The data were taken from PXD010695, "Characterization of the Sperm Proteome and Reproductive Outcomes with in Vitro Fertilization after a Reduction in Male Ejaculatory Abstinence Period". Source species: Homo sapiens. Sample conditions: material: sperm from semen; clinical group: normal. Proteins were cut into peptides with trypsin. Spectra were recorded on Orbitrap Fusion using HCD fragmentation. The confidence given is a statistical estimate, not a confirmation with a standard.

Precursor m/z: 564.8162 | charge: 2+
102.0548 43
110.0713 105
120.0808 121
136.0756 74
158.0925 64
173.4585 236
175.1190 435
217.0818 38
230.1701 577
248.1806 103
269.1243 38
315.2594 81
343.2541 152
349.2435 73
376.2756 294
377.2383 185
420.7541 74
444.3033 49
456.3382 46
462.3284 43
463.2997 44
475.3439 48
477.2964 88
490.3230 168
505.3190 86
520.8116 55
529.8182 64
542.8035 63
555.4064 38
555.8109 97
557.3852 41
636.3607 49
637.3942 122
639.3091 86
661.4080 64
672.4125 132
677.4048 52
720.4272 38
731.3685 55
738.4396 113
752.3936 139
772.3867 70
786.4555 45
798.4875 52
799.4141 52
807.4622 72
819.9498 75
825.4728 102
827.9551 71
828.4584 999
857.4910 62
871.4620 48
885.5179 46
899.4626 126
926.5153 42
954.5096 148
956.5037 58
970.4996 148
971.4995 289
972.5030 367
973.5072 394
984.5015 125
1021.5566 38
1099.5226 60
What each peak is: 175.12: y1 +R, 639.31: y5, 752.39: y6 +I, 377.24: b1 +(tmt)-F, 490.32: b2 +I, 637.39: b3 +F, 738.44: b4 +T, 825.47: b5 +S, 954.51: b6 +E, 158.09: y1-NH3, 720.43: b4-H2O, 807.46: b5-H2O, 349.24: a1, 462.33: a2, 926.52: a6, 555.81: prec-H2O^2, 102.05: immonium E, 120.08: immonium F, 230.17: cleaved tag
Interpretation: (tmt)-FIFTSER
How sure: 99%
Not ruled out: n/a
Mods: a TMT 6/10/11-plex tag on the N-terminus
Monoisotopic mass: 1127.6178 Da
Precursor error: +0.0 ppm
Backbone bonds with an ion: 6 of 6
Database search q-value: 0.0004
Protein: Tripartite motif-containing protein 42 (TRIM42, Q8IWZ5)
Organism: Homo sapiens
Residues whose order the peaks leave open: none